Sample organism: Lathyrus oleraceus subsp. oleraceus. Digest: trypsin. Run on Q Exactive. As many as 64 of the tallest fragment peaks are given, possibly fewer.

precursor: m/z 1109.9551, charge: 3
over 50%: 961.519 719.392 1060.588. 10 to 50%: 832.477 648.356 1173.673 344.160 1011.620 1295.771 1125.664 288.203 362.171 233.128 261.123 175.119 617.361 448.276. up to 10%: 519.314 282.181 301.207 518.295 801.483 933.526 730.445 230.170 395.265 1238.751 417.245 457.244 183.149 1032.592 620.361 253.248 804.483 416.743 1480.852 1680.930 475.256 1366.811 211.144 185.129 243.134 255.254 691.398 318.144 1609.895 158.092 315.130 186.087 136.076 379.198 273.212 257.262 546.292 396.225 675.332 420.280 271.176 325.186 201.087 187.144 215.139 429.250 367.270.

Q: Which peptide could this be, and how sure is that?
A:
  [TMT6plex]-AFAEALEVIPYTLAENAGLNPIAIVTELR, probability 99%

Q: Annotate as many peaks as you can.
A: 136.076 = imm Y; 158.092 = y1-NH3; 175.119 = y1; 183.149 = int(IP-CO); 185.129 = int(AL); 186.087 = int(NA); 187.144 = int(TL-CO); 201.087 = int(AE); 211.144 = int(IP); 215.139 = int(TL); 230.170 = whole tag; 233.128 = int(PY-CO); 243.134 = int(LE); 261.123 = int(PY); 271.176 = y2-NH3; 273.212 = a1; 282.181 = int(PIA); 288.203 = y2; 301.207 = b1; 315.130 = int(AEN); 325.186 = int(LNP); 344.160 = int(PYT-H2O); 362.171 = int(PYT); 395.265 = int(PIAI); 396.225 = int(NPIA); 417.245 = y3; 420.280 = a2; 448.276 = b2; 475.256 = int(IPYT); 518.295 = y4; 519.314 = b3; 546.292 = int(PYTLA); 617.361 = y5; 620.361 = a4; 648.356 = b4; 675.332 = int(PYTLAE); 691.398 = a5; 719.392 = b5; 730.445 = y6; 801.483 = y7; 804.483 = a6; 832.477 = b6; 933.526 = a7; 961.519 = b7; 1011.620 = y9; 1032.592 = a8; 1060.588 = b8; 1125.664 = y10; 1173.673 = b9; 1238.751 = y11; 1295.771 = y12; 1366.811 = y13; 1480.852 = y14; 1609.895 = y15; 1680.930 = y16

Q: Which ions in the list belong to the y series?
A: y1, y2, y3, y4, y5, y6, y7, y9, y10, y11, y12, y13, y14, y15 and y16.